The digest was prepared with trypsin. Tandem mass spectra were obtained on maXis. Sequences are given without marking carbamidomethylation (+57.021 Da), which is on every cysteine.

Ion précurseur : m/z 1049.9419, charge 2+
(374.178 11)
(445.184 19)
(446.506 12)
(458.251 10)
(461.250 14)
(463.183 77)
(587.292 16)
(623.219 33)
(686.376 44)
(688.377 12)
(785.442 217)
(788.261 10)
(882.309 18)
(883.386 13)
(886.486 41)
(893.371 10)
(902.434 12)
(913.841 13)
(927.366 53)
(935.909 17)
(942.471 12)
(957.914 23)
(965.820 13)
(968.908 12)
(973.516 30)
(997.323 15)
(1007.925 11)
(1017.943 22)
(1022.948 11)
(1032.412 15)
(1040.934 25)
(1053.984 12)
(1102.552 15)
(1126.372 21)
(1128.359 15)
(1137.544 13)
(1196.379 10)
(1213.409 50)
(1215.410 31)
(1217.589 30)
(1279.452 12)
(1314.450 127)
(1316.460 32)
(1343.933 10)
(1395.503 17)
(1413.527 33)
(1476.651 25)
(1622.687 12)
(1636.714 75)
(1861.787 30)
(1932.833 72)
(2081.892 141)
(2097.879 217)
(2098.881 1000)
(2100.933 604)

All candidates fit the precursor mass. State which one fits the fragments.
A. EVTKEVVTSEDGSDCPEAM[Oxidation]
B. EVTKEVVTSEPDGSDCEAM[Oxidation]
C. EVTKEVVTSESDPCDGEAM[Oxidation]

The answer is A. For the b and y ions, the match counts are 17 for A, 11 for B and 11 for C.

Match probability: 85%
Competing matches: EVTKEVVTSEDGSDCP[Oxidation]EAM, 15%
Peak annotations (best match): 445.184 (y(4)-18), 463.183 (y(4)), 587.292 (b(5)), 623.219 (y(5)), 686.376 (b(6)), 785.442 (b(7)), 882.309 (y(8)), 886.486 (b(8)), 927.366 (y(17)-17^2), 973.516 (b(9)), 997.323 (y(9)), 1017.943 (precursor-64^2), 1040.934 (precursor-18^2), 1102.552 (b(10)), 1126.372 (y(10)), 1213.409 (y(11)), 1217.589 (b(11)), 1314.450 (y(12)), 1395.503 (y(13)-18), 1413.527 (y(13)), 1476.651 (b(14)), 1636.714 (b(15)), 2098.881 (precursor)